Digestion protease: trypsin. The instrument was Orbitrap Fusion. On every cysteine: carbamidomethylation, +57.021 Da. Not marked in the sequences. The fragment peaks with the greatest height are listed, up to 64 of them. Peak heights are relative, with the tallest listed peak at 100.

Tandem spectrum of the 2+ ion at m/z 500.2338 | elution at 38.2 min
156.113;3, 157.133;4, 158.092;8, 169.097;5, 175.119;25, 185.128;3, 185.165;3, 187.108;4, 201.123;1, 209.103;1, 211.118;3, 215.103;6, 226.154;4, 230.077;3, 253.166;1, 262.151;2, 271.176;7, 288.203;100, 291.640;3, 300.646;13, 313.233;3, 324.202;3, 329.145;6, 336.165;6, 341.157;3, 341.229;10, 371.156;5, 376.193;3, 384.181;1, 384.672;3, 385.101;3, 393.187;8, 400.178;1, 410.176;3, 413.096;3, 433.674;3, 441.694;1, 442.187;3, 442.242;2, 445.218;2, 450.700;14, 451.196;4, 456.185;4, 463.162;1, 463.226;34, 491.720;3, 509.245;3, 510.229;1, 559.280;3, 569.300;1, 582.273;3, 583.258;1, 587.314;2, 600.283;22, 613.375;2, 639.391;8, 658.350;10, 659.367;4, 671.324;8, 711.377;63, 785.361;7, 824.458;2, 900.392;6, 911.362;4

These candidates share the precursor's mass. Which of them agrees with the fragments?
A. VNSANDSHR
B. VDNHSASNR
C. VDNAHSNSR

VDNAHSNSR, choice C.

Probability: 99%
Fragment ions: 175.12 (y1) | 262.15 (y2) | 376.19 (y3) | 463.23 (y4) | 600.28 (y5) | 300.65 (y5^2) | 671.32 (y6) | 336.17 (y6^2) | 785.36 (y7) | 393.19 (y7^2) | 900.39 (y8) | 450.70 (y8^2) | 215.10 (b2) | 329.15 (b3) | 400.18 (b4) | 158.09 (y1-NH3) | 445.22 (y4-H2O) | 582.27 (y5-H2O) | 583.26 (y5-NH3) | 291.64 (y5-H2O^2) | 384.18 (y7-H2O^2) | 384.67 (y7-NH3^2) | 441.69 (y8-H2O^2) | 442.19 (y8-NH3^2) | 187.11 (a2) | 491.72 (p-NH3^2) | 209.10 (internal AH) | 230.08 (internal DN) | 410.18 (internal NAHS)